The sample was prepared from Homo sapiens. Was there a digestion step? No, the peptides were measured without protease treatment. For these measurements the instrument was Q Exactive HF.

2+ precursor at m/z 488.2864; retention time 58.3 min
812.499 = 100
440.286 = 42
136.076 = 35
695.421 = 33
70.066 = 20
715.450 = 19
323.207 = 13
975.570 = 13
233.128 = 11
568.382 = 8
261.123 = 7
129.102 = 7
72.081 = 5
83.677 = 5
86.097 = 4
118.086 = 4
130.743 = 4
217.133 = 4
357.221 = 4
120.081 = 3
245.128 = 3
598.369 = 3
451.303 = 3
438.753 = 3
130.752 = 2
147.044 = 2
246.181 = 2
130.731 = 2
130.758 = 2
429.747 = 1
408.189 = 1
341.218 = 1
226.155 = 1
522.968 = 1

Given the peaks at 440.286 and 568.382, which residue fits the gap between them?
Spacing 128.096 -> lysine (K), residue mass 128.095.

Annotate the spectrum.
mz,ion
118.086,y1
246.181,y2
440.286,y4
568.382,y5
715.450,y6
812.499,y7
261.123,b2
408.189,b3
429.747,b7++
233.128,a2
975.570,prec
217.133,int. PF-CO
226.155,int. KP
245.128,int. PF
323.207,int. KPP
451.303,int. KPPK
695.421,int. PFKPPK
70.066,immonium P
72.081,immonium V
120.081,immonium F
136.076,immonium Y

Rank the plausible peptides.
YPFKPPKV
Estimated confidence: very strong, 99%
Also possible: none close

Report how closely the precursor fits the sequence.
Since the calculated m/z is 488.2867, the error works out to -0.7 ppm.

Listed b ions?
b2, b3 and b7.

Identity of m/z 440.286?
The peak at m/z 440.286 belongs to y4, i.e. the last 4 residues (PPKV), charge 1+.

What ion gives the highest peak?
That peak, m/z 812.499, is y7: the last 7 residues (PFKPPKV), charge 1+.